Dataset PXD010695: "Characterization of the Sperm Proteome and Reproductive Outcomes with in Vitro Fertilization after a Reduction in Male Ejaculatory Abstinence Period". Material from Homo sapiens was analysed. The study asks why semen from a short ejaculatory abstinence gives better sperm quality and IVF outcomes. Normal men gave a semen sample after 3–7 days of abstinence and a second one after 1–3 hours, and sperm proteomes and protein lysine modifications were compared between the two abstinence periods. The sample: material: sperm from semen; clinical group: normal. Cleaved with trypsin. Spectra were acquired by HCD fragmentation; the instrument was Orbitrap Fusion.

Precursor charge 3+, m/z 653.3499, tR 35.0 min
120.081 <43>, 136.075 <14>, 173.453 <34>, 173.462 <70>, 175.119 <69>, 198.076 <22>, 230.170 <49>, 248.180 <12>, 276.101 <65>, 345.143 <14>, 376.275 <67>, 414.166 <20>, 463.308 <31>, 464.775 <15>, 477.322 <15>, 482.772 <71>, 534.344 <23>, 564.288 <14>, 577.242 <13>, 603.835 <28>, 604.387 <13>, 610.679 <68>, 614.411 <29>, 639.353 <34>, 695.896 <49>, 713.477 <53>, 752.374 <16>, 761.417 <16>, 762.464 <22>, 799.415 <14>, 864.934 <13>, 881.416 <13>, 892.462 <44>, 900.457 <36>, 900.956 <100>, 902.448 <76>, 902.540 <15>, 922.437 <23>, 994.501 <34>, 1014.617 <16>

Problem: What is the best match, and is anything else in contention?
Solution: (tmt)-MMK(tmt)DLEALMFDR
Probability: 0.99

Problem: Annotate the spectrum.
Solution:
Imm-F: 120.08
y1: 175.12
cleaved tag: 230.17
b4++: 482.77
b6++: 603.84
b7++: 639.35
b8++: 695.90
y6: 752.37
b9++: 761.42
y11++: 799.42
y7: 881.42
b11++: 892.46
y8: 994.50

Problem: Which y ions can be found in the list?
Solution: y1, y6, y7, y8 and y11.

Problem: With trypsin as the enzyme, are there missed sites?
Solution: 1 (after K3).

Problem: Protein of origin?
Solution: Phosphoglucomutase-1 (PGM1, P36871), residues 441 to 452.

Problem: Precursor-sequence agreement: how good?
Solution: By calculation the m/z is 653.3486, which means an error of +1.9 ppm.